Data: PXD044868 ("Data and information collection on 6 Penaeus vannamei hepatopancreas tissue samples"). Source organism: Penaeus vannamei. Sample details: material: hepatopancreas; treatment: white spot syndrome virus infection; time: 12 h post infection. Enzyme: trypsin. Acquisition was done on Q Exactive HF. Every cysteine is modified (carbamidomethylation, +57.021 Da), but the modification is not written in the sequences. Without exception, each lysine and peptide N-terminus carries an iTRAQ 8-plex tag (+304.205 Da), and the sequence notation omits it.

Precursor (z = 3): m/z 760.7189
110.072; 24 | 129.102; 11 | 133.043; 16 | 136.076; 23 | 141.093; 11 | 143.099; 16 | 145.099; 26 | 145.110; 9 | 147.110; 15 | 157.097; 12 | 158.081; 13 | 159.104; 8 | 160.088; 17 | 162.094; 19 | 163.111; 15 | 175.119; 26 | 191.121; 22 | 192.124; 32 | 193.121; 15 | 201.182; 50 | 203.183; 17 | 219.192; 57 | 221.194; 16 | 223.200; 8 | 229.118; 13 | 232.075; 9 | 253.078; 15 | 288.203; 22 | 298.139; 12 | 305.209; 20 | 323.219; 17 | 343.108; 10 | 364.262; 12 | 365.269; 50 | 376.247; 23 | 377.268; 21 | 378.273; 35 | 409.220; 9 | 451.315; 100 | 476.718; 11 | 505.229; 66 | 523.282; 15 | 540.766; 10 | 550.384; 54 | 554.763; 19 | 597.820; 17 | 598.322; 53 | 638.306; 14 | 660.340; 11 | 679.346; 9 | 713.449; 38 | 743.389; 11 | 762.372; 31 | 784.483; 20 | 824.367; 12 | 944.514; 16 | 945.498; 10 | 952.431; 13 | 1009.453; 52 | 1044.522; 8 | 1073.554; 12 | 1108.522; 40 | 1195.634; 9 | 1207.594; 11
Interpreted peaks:
* 451.315 = y1+ +K
* 550.384 = y2+ +V
* 713.449 = y3+ +Y
* 784.483 = y4+ +A
* 944.514 = y5+ +C
* 1073.554 = y6+ +E
* 376.247 = b1+ +A
* 523.282 = b2+ +M[Oxidation]
* 638.306 = b3+ +N[Deamidated]
* 824.367 = b5+ +GE
* 952.431 = b6+ +Q
* 1009.453 = b7+ +G
* 1108.522 = b8+ +V
* 1207.594 = b9+ +V
* 1044.522 = b8-CH4SO+
* 133.043 = Imm-C(cam)
* 136.076 = Imm-Y
* 305.209 = tag ion
Top hit: AM[Oxidation]N[Deamidated]GEQGVVECAYVK
Posterior probability: 99%
Close rivals: none
Modified residues: oxidation on M2 and deamidation on N3
Molecular formula: C83[13C]14H158N24[15N]2O32S2
Precursor mass error: -1.7 ppm
Matched intensity: 35%
Cleavages seen: 13 of 14
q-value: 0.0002
Measured neutral mass: 2279.135 Da
Residues the ladder does not order: G4-E5